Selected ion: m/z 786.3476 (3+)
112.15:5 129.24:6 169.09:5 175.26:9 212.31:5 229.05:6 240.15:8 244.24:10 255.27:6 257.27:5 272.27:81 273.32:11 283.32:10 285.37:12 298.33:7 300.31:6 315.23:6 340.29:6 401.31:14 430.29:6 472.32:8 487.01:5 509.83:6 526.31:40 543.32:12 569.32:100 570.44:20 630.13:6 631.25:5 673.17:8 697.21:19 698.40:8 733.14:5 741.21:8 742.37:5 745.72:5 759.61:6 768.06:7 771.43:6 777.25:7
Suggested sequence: ADADK(carb)SEAAAGDDGSQQQPAEPR
Chance of being right: 0.30
Other contenders: (carb)-ADADKSEAAAGDDGSQQQPAEPR - 0.05; anything else - 0.65
Assigned peaks, taking the likeliest candidate: {"y5": 569.32, "y2": 272.27, "b5-H2O": 526.31, "y5 iso1": 570.44, "y3": 401.31, "y5^2": 285.37, "y1": 175.26, "b3-H2O": 240.15, "y4": 472.32, "y2-NH3": 255.27, "b2-H2O": 169.09}

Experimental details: Species in the dataset: Homo sapiens and Mus musculus. Conditions of this sample: genotype: Abca4-/-Rdh8-/- double knockout; material: retina. Proteins were proteolysed with trypsin. Instrument = Orbitrap Fusion Lumos; fragmentation = HCD. Fragment tolerance: 0.5 m/z.